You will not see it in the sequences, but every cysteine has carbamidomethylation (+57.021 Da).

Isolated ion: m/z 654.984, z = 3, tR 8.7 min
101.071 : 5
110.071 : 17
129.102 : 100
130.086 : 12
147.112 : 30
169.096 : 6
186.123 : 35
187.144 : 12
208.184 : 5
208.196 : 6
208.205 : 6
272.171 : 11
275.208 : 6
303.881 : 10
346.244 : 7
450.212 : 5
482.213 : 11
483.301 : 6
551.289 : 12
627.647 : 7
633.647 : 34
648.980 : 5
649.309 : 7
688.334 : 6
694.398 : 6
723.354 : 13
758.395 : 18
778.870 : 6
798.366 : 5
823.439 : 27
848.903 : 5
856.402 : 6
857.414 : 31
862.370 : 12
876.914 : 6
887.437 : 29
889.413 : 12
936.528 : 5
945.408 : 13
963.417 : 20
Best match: GKGM[Oxidation]QAGTDTLEM[Oxidation]QHAKK
Probability correct: 0.99
Calculated monoisotopic mass: 1961.9299 Da
Explained intensity: 85%
Bond coverage: 10 of 17
Source protein: Nebulette (NEBL, O76041)
Location: 459-476
Ions assigned: y(1) = 147.112, y(2) = 275.208, y(3) = 346.244, y(4) = 483.301, y(6) = 758.395, y(7) = 887.437, y(9)(2+) = 551.289, y(13)(2+) = 723.354, y(16)(2+) = 889.413, b(2) = 186.123, b(9) = 862.370, b(10) = 963.417, b(10)(2+) = 482.213, y(1)-H2O = 129.102, y(1)-NH3 = 130.086, y(6)-CH4SO = 694.398, y(7)-CH4SO = 823.439, y(8)-CH4SO = 936.528, y(14)-NH3(2+) = 778.870, y(16)-CH4SO(2+) = 857.414, b(2)-NH3 = 169.096, b(9)-CH4SO = 798.366, b(10)-H2O = 945.408, prec-CH4SO(3+) = 633.647, prec-H2O(3+) = 648.980, prec-NH3(3+) = 649.309, imm Q = 101.071, imm H = 110.071

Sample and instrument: Sampled organism(s): Homo sapiens. Experimental condition: material: right atrium biopsy; clinical group: mitral valve regurgitation; fraction: 1. Enzyme used for proteolysis: trypsin. The fragmentation method was HCD, and the measurements were made on Q Exactive.